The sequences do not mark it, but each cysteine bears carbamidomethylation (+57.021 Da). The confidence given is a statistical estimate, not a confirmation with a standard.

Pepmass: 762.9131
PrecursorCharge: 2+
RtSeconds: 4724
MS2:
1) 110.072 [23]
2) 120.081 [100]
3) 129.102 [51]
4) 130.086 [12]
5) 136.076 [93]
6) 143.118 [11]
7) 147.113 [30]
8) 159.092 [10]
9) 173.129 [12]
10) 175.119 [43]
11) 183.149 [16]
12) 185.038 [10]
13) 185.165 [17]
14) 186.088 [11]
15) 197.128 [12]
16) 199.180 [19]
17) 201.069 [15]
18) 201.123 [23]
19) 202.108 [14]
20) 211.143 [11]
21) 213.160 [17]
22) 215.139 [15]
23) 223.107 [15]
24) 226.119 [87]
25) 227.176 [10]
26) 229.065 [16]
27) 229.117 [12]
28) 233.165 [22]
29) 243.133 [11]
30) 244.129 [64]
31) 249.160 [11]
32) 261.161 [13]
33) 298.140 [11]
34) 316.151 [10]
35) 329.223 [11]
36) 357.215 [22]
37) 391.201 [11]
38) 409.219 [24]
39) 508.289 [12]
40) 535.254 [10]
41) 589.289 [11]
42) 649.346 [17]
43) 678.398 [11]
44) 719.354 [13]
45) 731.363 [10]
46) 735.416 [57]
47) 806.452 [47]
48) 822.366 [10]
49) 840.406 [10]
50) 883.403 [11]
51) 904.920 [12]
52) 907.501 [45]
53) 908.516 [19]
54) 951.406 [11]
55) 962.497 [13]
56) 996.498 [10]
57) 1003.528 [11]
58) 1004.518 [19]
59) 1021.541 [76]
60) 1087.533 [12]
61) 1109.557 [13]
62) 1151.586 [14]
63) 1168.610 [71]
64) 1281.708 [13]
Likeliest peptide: GSVLFNTAGGLVSFR
Confidence: 99%
Calculated mass: 1523.8096 Da | Share of listed intensity explained: 54% | Backbone bonds with an ion: 10 of 14 | Protein's organism: Ectocarpus siliculosus | Stretches of unproven order: G1-V3, G10-L11, S13-F14
Fragment ions:
ion	m/z
y1	175.119
y3	409.219
y4	508.289
y6	678.398
y7	735.416
y8	806.452
y9	907.501
y10	1021.541
y11	1168.610
y12	1281.708
b3	244.129
b4	357.215
y10-H2O	1003.528
y10-NH3	1004.518
y11-NH3	1151.586
b3-H2O	226.119
internal VL-CO	185.165
internal AGG	186.088
internal VL	213.160
internal LF-CO	233.165
internal LF	261.161
F immonium	120.081

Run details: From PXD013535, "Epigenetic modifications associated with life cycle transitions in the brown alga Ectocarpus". Source species: Ectocarpus siliculosus. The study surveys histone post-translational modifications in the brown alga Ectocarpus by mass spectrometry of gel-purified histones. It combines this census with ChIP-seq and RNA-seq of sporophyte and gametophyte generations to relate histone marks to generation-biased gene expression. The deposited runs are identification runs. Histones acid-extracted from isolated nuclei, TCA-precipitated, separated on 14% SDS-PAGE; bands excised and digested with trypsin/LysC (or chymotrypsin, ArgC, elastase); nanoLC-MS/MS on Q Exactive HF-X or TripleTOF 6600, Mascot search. Proteolysis was carried out with trypsin. Instrument used: Q Exactive HF-X. Fragmentation used: HCD.